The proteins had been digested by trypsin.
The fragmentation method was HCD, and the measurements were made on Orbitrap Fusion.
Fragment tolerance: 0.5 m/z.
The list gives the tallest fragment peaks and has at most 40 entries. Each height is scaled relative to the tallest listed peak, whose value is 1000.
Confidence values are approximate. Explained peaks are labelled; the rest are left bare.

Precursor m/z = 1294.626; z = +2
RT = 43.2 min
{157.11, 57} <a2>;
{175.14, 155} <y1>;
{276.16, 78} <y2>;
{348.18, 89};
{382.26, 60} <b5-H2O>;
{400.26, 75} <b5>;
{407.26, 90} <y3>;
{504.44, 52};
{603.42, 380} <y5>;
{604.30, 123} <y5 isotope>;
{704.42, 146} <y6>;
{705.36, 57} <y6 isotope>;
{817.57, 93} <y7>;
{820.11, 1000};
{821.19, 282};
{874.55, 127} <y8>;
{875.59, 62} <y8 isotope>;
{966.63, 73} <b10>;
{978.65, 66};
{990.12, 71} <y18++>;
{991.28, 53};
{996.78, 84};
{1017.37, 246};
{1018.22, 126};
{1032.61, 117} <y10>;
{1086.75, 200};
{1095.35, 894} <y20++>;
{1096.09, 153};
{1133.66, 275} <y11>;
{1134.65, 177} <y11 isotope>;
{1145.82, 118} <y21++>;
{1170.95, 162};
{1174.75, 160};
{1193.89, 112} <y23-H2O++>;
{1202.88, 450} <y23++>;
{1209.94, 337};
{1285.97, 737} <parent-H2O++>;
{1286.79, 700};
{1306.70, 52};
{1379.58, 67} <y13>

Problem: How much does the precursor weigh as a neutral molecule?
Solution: From (m/z − 1.00728) × 2 we get 2587.237 Da.

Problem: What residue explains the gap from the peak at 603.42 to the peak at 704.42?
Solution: The peaks are 101.00 apart, matching threonine (T) with residue mass 101.05.

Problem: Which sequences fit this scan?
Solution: SPGGTPLNNKENMDTGTGLTPVMTR (prob. 99%)

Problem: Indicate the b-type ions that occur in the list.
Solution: b5 and b10.

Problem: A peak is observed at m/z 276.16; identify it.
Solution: m/z 276.16 is y2: the last 2 residues (TR), charge 1+.

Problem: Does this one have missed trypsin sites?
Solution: Yes: after K10 (1 in all).